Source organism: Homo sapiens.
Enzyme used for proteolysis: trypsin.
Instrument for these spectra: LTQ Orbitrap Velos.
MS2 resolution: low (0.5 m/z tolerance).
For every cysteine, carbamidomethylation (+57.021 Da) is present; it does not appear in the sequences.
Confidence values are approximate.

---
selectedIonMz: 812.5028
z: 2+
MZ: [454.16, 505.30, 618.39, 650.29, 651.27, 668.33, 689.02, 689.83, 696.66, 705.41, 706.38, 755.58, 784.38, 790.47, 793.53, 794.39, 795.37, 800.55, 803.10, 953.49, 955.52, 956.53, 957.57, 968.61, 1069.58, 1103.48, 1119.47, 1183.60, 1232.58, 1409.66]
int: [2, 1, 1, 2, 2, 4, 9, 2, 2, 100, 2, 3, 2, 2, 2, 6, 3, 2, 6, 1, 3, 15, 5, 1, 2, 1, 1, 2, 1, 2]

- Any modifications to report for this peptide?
  Modified: yes (a SILAC label on K14).

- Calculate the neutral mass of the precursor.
  From (m/z − 1.00728) × 2 we get 1622.991 Da.

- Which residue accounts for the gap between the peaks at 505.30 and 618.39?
  Subtraction gives 113.09, which matches the residue mass of leucine or isoleucine (L/I) (113.08).

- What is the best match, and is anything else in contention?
  ITPENLPQILLQLK[Label:2H(4)]
Confidence: 99%

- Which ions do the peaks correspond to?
  y4	505.30
y5	618.39
b6-H2O	650.29
b6-NH3	651.27
b6	668.33
y12++	705.41
y8	956.53
y8 13C	957.57
b11	1232.58